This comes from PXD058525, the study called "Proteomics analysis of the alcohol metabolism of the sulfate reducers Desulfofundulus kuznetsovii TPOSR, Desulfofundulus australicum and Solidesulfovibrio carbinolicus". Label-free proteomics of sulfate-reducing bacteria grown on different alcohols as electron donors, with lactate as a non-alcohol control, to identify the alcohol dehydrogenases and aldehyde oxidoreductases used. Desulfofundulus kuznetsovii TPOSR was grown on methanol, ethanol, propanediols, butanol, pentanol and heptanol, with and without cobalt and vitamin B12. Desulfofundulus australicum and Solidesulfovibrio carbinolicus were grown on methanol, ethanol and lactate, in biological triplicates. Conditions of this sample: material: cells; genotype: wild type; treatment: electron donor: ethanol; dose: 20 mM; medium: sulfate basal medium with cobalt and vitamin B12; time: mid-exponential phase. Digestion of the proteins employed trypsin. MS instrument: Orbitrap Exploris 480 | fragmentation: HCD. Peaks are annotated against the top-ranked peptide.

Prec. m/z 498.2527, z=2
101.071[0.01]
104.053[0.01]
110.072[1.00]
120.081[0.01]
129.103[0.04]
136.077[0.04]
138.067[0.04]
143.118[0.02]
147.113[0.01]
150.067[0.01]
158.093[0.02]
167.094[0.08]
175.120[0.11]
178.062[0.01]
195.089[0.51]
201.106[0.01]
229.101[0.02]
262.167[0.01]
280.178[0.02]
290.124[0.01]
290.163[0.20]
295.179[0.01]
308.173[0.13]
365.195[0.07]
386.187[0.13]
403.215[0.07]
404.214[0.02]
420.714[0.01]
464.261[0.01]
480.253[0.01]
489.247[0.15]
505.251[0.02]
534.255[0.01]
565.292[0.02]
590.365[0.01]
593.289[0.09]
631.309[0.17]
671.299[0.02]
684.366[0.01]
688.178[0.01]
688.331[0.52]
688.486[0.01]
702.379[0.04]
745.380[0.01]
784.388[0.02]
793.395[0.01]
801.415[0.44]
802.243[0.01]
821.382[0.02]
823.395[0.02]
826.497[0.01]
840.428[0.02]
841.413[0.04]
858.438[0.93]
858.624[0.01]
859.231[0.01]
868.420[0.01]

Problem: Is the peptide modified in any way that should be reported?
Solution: No, nothing to report.

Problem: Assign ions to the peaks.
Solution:
ion	m/z
immonium M	104.053
immonium H	110.072
y(1)-NH3	158.093
a(2)	167.094
y(1)	175.120
b(2)	195.089
int(PM-CO)	201.106
int(PM)	229.101
a(3)	280.178
b(3)-H2O	290.163
b(3)	308.173
b(4)	365.195
y(3)-NH3	386.187
y(3)	403.215
parent-H2O 2+	489.247
y(4)	534.255
a(6)	565.292
b(6)	593.289
y(5)	631.309
y(6)-NH3	671.299
y(6)	688.331
y(7)-NH3	784.388
y(7)	801.415
b(8)	821.382
y(8)-NH3	841.413
y(8)	858.438

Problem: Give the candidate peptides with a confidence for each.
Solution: HGLGPMPMR (very high, 99%)